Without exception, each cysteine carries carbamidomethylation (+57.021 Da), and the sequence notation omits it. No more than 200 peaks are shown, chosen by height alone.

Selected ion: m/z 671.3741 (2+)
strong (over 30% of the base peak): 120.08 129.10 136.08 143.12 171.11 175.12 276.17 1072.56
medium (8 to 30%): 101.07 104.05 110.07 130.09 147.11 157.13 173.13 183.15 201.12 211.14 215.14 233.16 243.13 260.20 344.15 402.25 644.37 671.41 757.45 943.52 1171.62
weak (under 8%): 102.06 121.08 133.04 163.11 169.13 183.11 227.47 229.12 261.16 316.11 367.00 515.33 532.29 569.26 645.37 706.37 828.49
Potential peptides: {"GIVEDALELLNR": 0.99}
Calculated mass: 1340.7300 Da
Cleavages seen: 9 of 11
From protein: Glutamate synthase [NADPH] large chain (MXAN_3917, Q1D5H6)
Location: 36-47
Neutral mass: 1340.734 Da
Order taken from the database: G1-I2, L10-N11
Assignments: 143.12 = a2, 175.12 = y1, 171.11 = b2, 1072.56 = y9, 943.52 = y8, 757.45 = y6, 644.37 = y5, 344.15 = internal VED, 402.25 = y3, 1171.62 = y10, 515.33 = y4, 828.49 = y7, 102.06 = immonium E, 316.11 = internal EDA, 645.37 = y5 M+1

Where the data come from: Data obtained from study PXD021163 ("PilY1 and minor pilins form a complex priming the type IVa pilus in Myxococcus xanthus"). Sample species: Myxococcus xanthus DK 1622. Experimental condition: strain: DK1622 derivative. Digestion protease: trypsin. Instrument = Q Exactive.